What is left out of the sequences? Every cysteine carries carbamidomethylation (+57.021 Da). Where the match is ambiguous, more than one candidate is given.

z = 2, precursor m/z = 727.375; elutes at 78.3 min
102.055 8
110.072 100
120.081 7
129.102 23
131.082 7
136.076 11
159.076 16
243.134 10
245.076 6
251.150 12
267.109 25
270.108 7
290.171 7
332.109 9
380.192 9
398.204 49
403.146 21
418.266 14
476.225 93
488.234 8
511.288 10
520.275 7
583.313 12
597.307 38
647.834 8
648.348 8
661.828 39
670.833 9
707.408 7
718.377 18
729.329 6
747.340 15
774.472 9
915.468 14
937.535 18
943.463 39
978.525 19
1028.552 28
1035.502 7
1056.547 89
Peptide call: RGFDPSSPVLHEL (confidence 0.99)
Elemental formula: C65H100N18O20
Bond coverage: 6 of 12
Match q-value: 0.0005
Protein's organism: Homo sapiens
Observed mass: 1452.735 Da
Matched peaks: immonium E = 102.055 | immonium H = 110.072 | immonium F = 120.081 | y2-H2O = 243.134 | int. LH = 251.150 | int. HE = 267.109 | y3-H2O = 380.192 | y3 = 398.204 | b4 = 476.225 | y4 = 511.288 | b11++ = 597.307 | b12++ = 661.828 | y6 = 707.408 | precursor-H2O++ = 718.377 | b7-H2O = 729.329 | b7 = 747.340 | a9 = 915.468 | b9 = 943.463 | y9 = 978.525 | a10 = 1028.552 | b10 = 1056.547

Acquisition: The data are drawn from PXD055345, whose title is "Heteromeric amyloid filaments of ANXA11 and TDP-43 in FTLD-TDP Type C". The origin of the sample is Homo sapiens. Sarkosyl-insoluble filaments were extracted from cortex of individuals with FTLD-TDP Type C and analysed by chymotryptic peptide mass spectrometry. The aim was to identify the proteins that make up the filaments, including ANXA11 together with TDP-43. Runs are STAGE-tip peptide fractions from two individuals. The sample: material: prefrontal cortex, sarkosyl-insoluble filament extract; clinical group: FTLD-TDP type C; extract: sarkosyl-insoluble, chymotrypsin digest; fraction: 3. Digest: chymotrypsin. The spectra come from Q Exactive Plus, and fragmentation was by HCD.